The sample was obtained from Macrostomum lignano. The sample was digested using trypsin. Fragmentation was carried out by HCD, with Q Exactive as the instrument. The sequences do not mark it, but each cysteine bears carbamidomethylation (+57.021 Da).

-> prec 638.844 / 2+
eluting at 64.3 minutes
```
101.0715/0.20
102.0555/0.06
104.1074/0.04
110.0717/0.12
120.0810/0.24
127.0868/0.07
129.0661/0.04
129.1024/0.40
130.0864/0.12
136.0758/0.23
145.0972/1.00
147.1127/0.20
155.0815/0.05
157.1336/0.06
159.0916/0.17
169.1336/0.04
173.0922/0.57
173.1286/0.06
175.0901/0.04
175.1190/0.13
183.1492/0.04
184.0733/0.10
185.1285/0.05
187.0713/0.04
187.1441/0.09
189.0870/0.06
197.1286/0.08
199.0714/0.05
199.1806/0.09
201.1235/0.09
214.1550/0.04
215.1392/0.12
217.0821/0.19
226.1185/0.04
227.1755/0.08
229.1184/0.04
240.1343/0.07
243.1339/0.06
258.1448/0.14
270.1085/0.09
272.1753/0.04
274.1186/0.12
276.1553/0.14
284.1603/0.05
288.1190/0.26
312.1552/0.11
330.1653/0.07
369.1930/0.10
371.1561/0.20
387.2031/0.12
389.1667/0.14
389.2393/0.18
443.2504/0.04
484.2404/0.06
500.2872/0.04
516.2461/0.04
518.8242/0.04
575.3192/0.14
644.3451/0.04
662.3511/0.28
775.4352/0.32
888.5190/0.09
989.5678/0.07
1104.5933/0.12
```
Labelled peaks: y1 +K = 147.1127, y2 +E = 276.1553, y3 +L = 389.2393, y4 +W = 575.3192, y5 +S = 662.3511, y6 +I = 775.4352, y7 +I = 888.5190, y8 +T = 989.5678, y9 +D = 1104.5933, b2 +TA = 173.0922, b3 +D = 288.1190, b4 +T = 389.1667, y1-H2O = 129.1024, y1-NH3 = 130.0864, y2-H2O = 258.1448, y5-H2O = 644.3451, b2-H2O = 155.0815, b3-H2O = 270.1085, b4-H2O = 371.1561, b5-H2O = 484.2404, a2 = 145.0972, int. IS-CO = 173.1286, int. AD = 187.0713, int. TI-CO = 187.1441, int. DT-CO = 189.0870, int. TI-H2O = 197.1286, int. DT-H2O = 199.0714, int. II-CO = 199.1806, int. IS = 201.1235, int. TI = 215.1392, int. DT = 217.0821, int. II = 227.1755, int. LE = 243.1339, int. SW = 274.1186, int. DTI-H2O = 312.1552, int. DTI = 330.1653, int. ISW-H2O = 369.1930, int. ISW = 387.2031, int. DTII = 443.2504, int. IISW = 500.2872, int. SWLE = 516.2461, immonium E = 102.0555, immonium W = 159.0916
Candidate sequences:
  TADTIISWLEK, confident
Modified residues: none; Cleavages seen: 9 of 10; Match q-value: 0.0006